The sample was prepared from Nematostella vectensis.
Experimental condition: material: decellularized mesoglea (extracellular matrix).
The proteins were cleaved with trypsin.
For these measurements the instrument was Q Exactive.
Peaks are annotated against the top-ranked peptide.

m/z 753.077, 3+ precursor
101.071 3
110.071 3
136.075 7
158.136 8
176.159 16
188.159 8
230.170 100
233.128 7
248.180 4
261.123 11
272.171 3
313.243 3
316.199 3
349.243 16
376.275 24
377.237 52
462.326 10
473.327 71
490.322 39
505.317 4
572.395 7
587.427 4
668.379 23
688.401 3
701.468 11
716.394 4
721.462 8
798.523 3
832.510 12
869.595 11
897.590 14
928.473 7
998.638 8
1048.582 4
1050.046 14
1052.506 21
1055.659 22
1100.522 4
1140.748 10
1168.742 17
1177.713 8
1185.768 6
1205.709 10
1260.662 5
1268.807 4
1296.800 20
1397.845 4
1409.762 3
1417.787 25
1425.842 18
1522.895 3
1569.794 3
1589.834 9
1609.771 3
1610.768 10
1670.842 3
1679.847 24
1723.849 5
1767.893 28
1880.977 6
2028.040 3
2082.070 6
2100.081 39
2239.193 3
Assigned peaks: 376.28: y1 | 505.32: y2 | 668.38: y3 | 1052.51: y7 | 1409.76: y8 | 1569.79: y9 | 1670.84: y10 | 1767.89: y11 | 1880.98: y12 | 377.24: b1 | 490.32: b2 | 1205.71: b6 | 1417.79: b8 | 1589.83: b10 | 349.24: a1 | 462.33: a2 | 1177.71: a6 | 716.39: PTC(cam)K(tmt) internal | 928.47: PTC(cam)K(tmt)PD internal | 136.08: imm. Y | 230.17: tag ion
Proposed peptides: {"(tmt)-FLPTC(cam)K(tmt)PDGN(deam)YEK(tmt)": "98%"}
Mods: a TMT 6/10/11-plex tag on the N-terminus, carbamidomethylation on C5, a TMT 6/10/11-plex tag on K6, deamidation on N10 and a TMT 6/10/11-plex tag on K13
Elemental formula: C94[13C]12H164N19[15N]3O29S
Theoretical neutral mass: 2256.2069 Da
Source protein: Thyroglobulin type-1 domain-containing protein (NEMVEDRAFT_v1g113598, A7SCV6)
Residues: 144-156
Species: Nematostella vectensis